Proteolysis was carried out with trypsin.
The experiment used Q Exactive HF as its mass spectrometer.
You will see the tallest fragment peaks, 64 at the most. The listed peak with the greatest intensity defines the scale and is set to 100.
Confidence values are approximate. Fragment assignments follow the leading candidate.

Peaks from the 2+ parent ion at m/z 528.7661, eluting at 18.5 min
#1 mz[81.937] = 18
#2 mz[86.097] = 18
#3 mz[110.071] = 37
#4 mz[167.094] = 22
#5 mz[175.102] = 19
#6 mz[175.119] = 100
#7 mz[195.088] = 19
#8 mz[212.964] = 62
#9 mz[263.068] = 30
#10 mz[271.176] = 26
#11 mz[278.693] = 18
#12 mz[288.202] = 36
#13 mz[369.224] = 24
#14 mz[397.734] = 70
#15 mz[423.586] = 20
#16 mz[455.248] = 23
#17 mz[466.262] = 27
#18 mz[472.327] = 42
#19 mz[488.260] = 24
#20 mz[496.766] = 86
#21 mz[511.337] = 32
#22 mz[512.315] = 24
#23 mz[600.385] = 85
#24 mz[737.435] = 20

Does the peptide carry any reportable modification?
Yes, it carries oxidation on M1.

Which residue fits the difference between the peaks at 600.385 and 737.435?
The observed gap, 137.050, agrees with the residue mass of histidine (H), 137.059.

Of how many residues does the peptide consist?
Peptide length = 9 residues.

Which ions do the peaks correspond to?
175.119 -> y1 +R, 288.202 -> y2 +L, 472.327 -> y4 +AL, 600.385 -> y5 +Q, 737.435 -> y6 +H, 369.224 -> y6^2, 397.734 -> y7^2 +G, 455.248 -> y8^2 +D, 263.068 -> b2 +M(ox)D, 271.176 -> y2-NH3, 496.766 -> prec-CH4SO^2, 167.094 -> int(GH-CO), 195.088 -> int(GH), 86.097 -> immonium L/I, 110.071 -> immonium H

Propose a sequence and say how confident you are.
- M(ox)DGHQALLR (99%)

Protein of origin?
Plexin-B2 (PLXNB2, G3X755), residues 1175 to 1183.

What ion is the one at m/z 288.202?
The ion y2 accounts for m/z 288.202: the last 2 residues (LR), charge 1+.

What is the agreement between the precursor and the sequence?
That is an error of -0.5 ppm, since the calculated m/z is 528.7664.

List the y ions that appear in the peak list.
y1, y2, y4, y5, y6, y7 and y8.